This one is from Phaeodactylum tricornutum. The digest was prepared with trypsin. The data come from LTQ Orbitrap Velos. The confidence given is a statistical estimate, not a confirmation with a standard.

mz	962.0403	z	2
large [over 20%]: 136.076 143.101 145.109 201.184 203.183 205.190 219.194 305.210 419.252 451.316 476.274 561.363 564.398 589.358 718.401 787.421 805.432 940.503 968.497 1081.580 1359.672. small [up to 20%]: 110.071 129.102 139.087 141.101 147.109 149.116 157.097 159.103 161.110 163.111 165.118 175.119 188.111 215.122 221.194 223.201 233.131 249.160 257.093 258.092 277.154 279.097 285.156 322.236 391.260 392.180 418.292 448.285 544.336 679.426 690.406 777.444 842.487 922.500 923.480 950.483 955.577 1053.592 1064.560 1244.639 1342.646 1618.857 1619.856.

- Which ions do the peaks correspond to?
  [(136.076, "imm(Y)"), (249.160, "internal YL-CO"), (277.154, "internal YL"), (279.097, "internal YN[Deamidated]"), (305.210, "intact tag"), (391.260, "a1"), (392.180, "internal LYN[Deamidated]"), (419.252, "b1"), (448.285, "a2"), (451.316, "y1"), (476.274, "b2"), (561.363, "a3"), (564.398, "y2"), (589.358, "b3"), (679.426, "y3"), (690.406, "a4"), (718.401, "b4"), (787.421, "b5-H2O"), (805.432, "b5"), (842.487, "y4"), (940.503, "a6"), (950.483, "b6-H2O"), (955.577, "y5"), (968.497, "b6"), (1064.560, "b7-NH3"), (1081.580, "b7"), (1244.639, "b8"), (1342.646, "b9-NH3"), (1359.672, "b9")]

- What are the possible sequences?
  [iTRAQ8plex]-NGLESYLYN[Deamidated]LK[iTRAQ8plex]
Posterior probability: 99%

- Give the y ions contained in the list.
  y1, y2, y3, y4 and y5.

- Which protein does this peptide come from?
  BiP (Q41074), residues 567 to 577.